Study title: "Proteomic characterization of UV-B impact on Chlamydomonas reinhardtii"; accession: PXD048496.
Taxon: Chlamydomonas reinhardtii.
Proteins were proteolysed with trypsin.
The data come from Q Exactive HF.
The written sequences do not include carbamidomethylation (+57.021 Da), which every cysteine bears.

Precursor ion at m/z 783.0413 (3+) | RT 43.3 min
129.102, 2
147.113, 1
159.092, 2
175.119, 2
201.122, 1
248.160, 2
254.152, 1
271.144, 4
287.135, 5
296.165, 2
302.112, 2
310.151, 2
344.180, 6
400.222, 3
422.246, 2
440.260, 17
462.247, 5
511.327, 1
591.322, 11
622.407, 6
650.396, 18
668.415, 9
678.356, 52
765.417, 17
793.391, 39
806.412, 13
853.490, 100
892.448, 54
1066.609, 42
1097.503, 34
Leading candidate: [Gln->pyro-Glu]-QQWDKPQAGGNYVVDSPGVYR
Match probability: 90%
Modifications: cyclisation to pyroglutamate on the N-terminus
Calculated monoisotopic mass: 2346.1029 Da
Precursor mass error: -0.4 ppm
Intensity explained: 36%
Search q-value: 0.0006
Source protein: Sucrose phosphatase-like domain-containing protein (CHLRE_36g759647v5, A0A2K3CMV5)
Protein positions: 120-140
Neutral mass: 2346.102 Da
Marked peaks: y8 = 892.448 | y6 = 678.356 | y7 = 793.391 | y5 = 591.322 | imm(W) = 159.092 | y5^2 = 296.165 | y1 = 175.119 | PGV internal = 254.152